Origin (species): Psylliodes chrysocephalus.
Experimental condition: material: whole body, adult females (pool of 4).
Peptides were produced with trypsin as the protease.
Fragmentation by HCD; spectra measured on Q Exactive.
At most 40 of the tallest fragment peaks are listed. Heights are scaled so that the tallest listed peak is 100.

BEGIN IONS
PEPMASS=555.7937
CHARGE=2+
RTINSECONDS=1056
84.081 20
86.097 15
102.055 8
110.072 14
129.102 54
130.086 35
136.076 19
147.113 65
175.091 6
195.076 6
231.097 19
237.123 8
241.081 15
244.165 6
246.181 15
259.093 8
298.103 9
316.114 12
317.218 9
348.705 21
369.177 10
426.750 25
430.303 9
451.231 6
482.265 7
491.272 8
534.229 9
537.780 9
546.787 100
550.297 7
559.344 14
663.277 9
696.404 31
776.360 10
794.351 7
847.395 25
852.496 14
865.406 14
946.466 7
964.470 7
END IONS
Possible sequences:
- EEGVHELAVK [0.99]
Mods: none; Monoisotopic mass: 1109.5717 Da; Mass error: +1.0 ppm; Matched intensity: 89%; Bonds covered: 9 of 9; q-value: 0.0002; Protein's organism: Psylliodes chrysocephalus; Neutral mass: 1109.573 Da; Order not fixed by the main ion series: none
Assignments:
147.11: y1
246.18: y2
317.22: y3
430.30: y4
559.34: y5
696.40: y6
348.71: y6^2
852.50: y8
426.75: y8^2
491.27: y9^2
259.09: b2
316.11: b3
865.41: b8
964.47: b9
129.10: y1-H2O
130.09: y1-NH3
482.27: y9-H2O^2
241.08: b2-H2O
298.10: b3-H2O
534.23: b5-H2O
663.28: b6-H2O
776.36: b7-H2O
847.40: b8-H2O
946.47: b9-H2O
102.06: a1
231.10: a2
546.79: prec-H2O^2
451.23: int HELA
84.08: immonium K-NH3
86.10: immonium L/I
110.07: immonium H